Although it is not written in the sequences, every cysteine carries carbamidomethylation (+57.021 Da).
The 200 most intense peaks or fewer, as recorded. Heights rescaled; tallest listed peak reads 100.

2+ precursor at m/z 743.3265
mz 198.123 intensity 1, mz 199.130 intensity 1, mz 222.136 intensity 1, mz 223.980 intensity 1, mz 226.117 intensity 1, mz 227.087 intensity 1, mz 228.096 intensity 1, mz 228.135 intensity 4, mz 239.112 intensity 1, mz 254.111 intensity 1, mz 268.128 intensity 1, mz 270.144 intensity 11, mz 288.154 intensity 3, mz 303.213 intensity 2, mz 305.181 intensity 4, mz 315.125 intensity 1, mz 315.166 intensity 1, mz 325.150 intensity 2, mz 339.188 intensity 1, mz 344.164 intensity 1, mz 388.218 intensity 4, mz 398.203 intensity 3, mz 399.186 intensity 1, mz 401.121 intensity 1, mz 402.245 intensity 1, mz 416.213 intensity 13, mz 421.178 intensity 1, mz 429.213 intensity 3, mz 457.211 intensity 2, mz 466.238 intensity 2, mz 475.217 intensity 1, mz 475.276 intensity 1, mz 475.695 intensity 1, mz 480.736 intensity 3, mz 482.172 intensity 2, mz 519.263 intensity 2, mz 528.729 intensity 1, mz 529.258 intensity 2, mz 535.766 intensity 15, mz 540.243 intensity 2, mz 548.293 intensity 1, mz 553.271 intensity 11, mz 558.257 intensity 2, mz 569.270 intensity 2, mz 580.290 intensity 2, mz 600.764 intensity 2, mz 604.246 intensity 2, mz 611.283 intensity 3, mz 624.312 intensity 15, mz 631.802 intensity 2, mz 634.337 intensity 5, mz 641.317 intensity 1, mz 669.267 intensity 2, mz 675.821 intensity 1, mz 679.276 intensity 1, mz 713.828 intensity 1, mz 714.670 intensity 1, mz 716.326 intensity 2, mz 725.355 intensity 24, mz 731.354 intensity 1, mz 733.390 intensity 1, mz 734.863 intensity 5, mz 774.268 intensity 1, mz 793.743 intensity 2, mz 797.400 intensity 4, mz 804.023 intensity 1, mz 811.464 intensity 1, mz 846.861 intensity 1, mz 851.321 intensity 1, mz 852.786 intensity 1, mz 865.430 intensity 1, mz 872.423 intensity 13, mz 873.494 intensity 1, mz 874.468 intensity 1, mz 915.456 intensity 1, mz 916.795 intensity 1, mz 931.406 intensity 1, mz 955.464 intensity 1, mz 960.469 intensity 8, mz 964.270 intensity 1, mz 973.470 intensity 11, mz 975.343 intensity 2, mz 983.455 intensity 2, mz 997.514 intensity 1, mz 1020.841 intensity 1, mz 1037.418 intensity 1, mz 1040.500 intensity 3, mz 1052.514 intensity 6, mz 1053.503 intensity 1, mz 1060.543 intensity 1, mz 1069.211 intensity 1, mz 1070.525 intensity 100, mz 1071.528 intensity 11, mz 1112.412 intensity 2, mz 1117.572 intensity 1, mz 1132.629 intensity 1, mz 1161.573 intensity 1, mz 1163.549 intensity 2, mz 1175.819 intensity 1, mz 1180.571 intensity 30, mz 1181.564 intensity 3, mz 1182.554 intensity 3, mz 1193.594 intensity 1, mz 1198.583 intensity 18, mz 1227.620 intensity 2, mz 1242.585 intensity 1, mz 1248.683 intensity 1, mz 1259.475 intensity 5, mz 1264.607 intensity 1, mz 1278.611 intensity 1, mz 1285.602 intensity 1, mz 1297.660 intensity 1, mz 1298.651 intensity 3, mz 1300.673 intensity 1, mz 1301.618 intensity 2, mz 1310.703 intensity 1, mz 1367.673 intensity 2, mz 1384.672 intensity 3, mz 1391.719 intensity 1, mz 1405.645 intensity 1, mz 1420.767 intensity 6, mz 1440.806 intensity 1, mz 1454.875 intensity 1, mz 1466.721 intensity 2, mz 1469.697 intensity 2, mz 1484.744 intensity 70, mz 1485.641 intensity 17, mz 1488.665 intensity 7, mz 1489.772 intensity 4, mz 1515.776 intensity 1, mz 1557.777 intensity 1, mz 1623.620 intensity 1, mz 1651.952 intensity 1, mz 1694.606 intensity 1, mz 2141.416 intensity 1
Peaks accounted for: [(774.268, "y5"), (975.343, "y7"), (1112.412, "y8"), (1259.475, "y9"), (872.423, "b7"), (1485.641, "precursor")]
Putative peptide: LIFHNSCFCCK
Reliability: 90%
Modified residues: only the fixed ones | Calculated mass: 1484.6363 Da | Share of listed intensity explained: 7% | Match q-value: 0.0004 | Taxon: Mus musculus | Residues whose order the peaks leave open: N5-S6, F8-K11

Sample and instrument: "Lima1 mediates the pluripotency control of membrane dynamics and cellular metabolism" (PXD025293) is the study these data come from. Species sampled: Mus musculus. Sample conditions: treatment: proximity-dependent biotinylation of Lima1 interactors; extract: anti-biotin antibody enrichment of biotinylated peptides. The digesting enzyme was trypsin. Acquisition was done on timsTOF Pro. Charge deconvolution was applied to those fragments whose charge was readable.